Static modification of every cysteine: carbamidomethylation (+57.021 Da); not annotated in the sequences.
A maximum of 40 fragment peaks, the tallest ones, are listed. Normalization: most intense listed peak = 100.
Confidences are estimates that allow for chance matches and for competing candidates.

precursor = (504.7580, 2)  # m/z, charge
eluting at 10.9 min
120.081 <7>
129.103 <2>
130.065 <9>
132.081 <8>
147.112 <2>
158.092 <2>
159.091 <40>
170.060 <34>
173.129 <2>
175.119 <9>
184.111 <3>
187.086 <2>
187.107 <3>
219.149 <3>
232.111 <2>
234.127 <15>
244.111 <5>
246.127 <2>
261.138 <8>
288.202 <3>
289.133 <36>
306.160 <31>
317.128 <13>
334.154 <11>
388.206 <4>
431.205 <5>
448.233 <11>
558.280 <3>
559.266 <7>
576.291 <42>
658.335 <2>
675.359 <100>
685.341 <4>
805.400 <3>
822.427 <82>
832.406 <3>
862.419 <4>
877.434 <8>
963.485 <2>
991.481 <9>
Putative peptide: WFVQCLR (confident)
Mods: only the fixed ones | Calculated monoisotopic mass: 1007.5011 Da | Explained intensity: 66% | Cleavages seen: 6 of 6 | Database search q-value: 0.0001 | Neutral mass: 1007.501 Da | Stretches of unproven order: none
Peak annotations: y1 = 175.119, y2 = 288.202, y3 = 448.233, y4 = 576.291, y5 = 675.359, y6 = 822.427, b2 = 334.154, y1-NH3 = 158.092, y3-NH3 = 431.205, y4-H2O = 558.280, y4-NH3 = 559.266, y5-NH3 = 658.335, y6-NH3 = 805.400, a2 = 306.160, imm F = 120.081, imm W = 159.091

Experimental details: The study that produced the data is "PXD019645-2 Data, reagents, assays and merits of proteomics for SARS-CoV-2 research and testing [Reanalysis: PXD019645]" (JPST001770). Proteolysis was carried out with trypsin. Data were collected on Orbitrap Fusion Lumos.